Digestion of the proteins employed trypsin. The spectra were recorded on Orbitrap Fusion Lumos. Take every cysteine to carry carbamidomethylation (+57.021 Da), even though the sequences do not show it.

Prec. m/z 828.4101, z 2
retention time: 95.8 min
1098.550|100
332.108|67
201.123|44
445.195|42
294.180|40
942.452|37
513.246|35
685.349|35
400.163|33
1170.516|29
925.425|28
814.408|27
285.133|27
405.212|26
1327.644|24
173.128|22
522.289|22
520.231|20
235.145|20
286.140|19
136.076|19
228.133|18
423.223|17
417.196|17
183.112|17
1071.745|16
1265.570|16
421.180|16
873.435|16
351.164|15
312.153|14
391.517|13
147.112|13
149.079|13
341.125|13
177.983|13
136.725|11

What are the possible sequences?
LSEDLGVQEYVEFK
Confidence in the match: very high, 99%

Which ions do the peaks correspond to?
| m/z | ion |
|---|---|
| 136.076 | Imm-Y |
| 147.112 | y1 |
| 173.128 | a2 |
| 183.112 | b2-H2O |
| 201.123 | b2 |
| 228.133 | VQ internal |
| 286.140 | DLG internal |
| 294.180 | y2 |
| 312.153 | b3-H2O |
| 332.108 | SED internal |
| 405.212 | y3-H2O |
| 417.196 | a4 |
| 423.223 | y3 |
| 445.195 | b4 |
| 522.289 | y4 |
| 685.349 | y5 |
| 814.408 | y6 |
| 925.425 | y7-NH3 |
| 942.452 | y7 |
| 1098.550 | y9 |

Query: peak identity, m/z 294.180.
m/z 294.180 = y2; the last 2 residues (FK), charge 1+.

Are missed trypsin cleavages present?
The peptide contains none.

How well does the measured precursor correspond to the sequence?
Taking 828.4118 as the calculated m/z, the error equals -2.0 ppm.